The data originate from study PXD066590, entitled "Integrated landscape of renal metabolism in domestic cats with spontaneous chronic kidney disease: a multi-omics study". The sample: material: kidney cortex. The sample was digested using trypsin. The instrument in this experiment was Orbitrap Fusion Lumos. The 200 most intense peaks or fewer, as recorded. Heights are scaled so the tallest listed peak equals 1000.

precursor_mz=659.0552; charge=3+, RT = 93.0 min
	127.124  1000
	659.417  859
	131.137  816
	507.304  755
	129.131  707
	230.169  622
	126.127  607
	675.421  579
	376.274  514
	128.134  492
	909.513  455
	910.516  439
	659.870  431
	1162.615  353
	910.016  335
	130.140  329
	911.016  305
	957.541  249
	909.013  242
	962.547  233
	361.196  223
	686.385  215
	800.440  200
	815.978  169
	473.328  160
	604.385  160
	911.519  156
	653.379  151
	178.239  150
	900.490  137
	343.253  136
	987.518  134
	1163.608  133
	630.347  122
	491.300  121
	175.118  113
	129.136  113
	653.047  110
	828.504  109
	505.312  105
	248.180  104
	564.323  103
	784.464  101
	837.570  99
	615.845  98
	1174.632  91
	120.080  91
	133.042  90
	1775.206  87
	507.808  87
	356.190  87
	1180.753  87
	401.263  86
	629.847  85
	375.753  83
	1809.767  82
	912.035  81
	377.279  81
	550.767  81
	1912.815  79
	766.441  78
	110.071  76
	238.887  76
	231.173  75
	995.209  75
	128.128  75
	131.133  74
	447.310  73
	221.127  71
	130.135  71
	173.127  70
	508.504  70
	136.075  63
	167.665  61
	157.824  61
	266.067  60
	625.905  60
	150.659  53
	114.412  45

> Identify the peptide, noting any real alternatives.
(+229.16)-DVK(+229.16)PDNMLLDK(+229.16)
How sure: 99%

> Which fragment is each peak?
reporter	126.127
reporter	127.124
reporter	128.128
reporter	128.134
reporter	129.131
reporter	129.136
reporter	130.135
reporter	130.140
reporter	131.133
reporter	131.137
whole tag	230.169
whole tag iso1	231.173
y1	376.274
y1 iso1	377.279
b3++	401.263
y2	491.300
b5++	507.304
b5++ iso1	507.808
b6++	564.323
y3	604.385
b7++	629.847
b7++ iso1	630.347
precursor-H2O+++	653.047
precursor-NH3+++	653.379
b8++	686.385
y9++	766.441
b10++	800.440
y10++	815.978
y6	962.547
y8	1174.632

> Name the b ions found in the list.
b3, b5, b6, b7, b8 and b10.

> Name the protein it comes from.
Rho-associated protein kinase 2 (ROCK2, A0ABI7XUY4), residues 214 to 224; the same sequence is also encoded elsewhere (other genes: 1).

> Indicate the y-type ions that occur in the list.
y1, y2, y3, y6, y8, y9 and y10.

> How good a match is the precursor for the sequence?
With a calculated m/z of 659.0549, the error comes to +0.5 ppm.